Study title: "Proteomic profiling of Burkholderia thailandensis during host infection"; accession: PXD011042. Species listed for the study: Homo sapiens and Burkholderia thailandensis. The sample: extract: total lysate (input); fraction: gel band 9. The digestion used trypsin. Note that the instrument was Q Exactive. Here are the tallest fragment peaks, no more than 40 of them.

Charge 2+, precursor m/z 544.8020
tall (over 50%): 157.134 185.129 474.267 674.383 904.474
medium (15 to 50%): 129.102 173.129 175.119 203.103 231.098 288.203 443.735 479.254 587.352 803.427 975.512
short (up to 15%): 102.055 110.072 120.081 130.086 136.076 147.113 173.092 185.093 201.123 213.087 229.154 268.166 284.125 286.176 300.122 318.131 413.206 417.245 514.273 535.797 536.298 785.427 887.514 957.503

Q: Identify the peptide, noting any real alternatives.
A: IATESLGELR [high]

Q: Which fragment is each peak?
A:
904.474,y8
674.383,y6
185.129,b2
157.134,a2
474.267,y4
975.512,y9
803.427,y7
288.203,y2
587.352,y5
231.098,int. TE
173.129,int. SL-CO
479.254,y9-H2O++
203.103,int. TE-CO
175.119,y1
443.735,y8-H2O++
201.123,int. SL
536.298,parent-H2O++ isotope
286.176,b3
535.797,parent-H2O++
957.503,y9-H2O
173.092,int. AT
213.087,int. TE-H2O
268.166,b3-H2O
102.055,imm. E
318.131,int. TES
417.245,y3

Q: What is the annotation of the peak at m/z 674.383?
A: You are looking at y6 at m/z 674.383, which corresponds to the last 6 residues (SLGELR), charge 1+.